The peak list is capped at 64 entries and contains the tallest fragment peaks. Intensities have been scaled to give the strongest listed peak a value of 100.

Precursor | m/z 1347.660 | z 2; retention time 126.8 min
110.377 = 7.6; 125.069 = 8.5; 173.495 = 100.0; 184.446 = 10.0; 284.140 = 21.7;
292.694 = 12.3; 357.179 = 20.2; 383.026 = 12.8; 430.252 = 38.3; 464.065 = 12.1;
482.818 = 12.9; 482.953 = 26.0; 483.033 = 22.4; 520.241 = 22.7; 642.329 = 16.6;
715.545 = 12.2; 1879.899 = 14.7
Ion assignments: y3 430.25 | y5 642.33 | b3 357.18 | b4 520.24
Shortlist:
#1 DLQYITVSKEELSSGDSLSPDPWK - 0.60
#2 other - 0.40
Measured neutral mass: 2693.305 Da

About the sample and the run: Sample origin: Homo sapiens. Recorded for this sample: material: immortalized podocytes, streptavidin pulldown; treatment: BioID bait Rac1; genotype: wild type. Proteins were digested with trypsin. Data acquired on Orbitrap Fusion.